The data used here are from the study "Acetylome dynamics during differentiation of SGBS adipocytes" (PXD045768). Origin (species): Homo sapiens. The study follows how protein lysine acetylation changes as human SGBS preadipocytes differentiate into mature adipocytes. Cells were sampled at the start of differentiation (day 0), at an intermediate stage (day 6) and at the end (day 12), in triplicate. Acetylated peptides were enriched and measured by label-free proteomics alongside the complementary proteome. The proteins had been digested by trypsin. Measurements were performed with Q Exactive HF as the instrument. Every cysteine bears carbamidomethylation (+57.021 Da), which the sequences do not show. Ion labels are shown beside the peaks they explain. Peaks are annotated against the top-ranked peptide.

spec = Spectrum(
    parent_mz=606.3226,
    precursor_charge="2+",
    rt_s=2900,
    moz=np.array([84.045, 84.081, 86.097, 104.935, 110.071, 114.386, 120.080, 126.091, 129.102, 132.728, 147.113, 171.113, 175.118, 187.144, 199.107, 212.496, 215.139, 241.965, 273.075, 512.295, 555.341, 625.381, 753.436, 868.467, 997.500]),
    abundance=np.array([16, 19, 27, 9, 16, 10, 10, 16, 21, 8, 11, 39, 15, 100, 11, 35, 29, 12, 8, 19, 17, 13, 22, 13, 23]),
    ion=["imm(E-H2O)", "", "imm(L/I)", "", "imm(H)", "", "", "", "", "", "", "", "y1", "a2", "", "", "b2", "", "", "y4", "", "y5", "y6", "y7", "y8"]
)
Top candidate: TLEDQLSHLR
Estimated probability: 0.99
Calculated mass: 1210.6306 Da
Intensity explained: 57%
Bonds covered: 6 of 9
Source protein: Alpha-actinin-1 (ACTN1, P12814)
Location: 663-672
Organism: Homo sapiens
Measured neutral mass: 1210.631 Da
Peptide ends: one end was not made by the enzyme
Residues the ladder does not order: T1-L2, S7-L9